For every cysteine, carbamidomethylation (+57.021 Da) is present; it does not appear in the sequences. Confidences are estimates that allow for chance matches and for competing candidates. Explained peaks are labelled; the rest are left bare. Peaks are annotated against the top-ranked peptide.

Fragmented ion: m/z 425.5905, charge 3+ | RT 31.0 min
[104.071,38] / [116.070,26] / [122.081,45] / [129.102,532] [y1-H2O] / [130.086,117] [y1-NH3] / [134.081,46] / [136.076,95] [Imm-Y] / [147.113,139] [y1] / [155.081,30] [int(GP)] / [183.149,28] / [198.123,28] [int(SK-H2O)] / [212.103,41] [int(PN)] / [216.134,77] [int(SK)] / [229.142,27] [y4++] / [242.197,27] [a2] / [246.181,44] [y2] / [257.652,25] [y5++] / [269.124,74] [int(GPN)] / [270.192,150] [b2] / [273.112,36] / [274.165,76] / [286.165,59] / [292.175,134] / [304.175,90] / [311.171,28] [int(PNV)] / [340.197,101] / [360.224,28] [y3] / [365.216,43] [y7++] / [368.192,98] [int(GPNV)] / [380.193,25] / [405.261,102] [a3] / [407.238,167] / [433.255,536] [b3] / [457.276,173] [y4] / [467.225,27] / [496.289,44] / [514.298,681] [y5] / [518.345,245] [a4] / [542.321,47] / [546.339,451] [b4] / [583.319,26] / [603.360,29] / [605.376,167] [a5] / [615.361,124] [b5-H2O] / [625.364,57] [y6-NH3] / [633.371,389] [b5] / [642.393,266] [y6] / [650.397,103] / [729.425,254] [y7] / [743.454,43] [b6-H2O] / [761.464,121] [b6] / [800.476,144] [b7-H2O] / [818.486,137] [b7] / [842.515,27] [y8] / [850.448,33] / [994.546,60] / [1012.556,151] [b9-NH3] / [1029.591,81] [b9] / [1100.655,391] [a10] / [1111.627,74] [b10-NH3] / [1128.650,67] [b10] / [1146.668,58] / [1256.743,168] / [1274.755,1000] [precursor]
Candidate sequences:
1. RIYLSKGPNVK (0.99)
Chemical formula: C58H99N17O15; Theoretical neutral mass: 1273.7507 Da; Precursor mass error: -0.8 ppm; Explained intensity: 83%; Cleavages seen: 9 of 10; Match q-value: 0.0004; Protein's organism: Homo sapiens; Observed mass: 1273.750 Da

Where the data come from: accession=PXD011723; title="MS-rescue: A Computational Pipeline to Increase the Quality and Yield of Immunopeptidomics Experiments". The sample under study is from Homo sapiens. Immunopeptidomics of the Jurkat T-cell leukemia line, in which HLA class I peptides were isolated after cell lysis with different detergents at concentrations above or below their critical micelle concentration. The data serve to test a computational pipeline that refines peptide-spectrum assignment using the HLA allele binding specificities of the cell line. Sample conditions: strain: Jurkat; material: cells; health: T-cell acute lymphoblastic leukemia; treatment: lysis with sodium deoxycholate; dose: 0.25% (w/v); extract: HLA class I immunoprecipitation (W6/32); fraction: pooled even fractions. No enzymatic digestion preceded the measurement of these peptides. Note that the instrument was Orbitrap Fusion Lumos.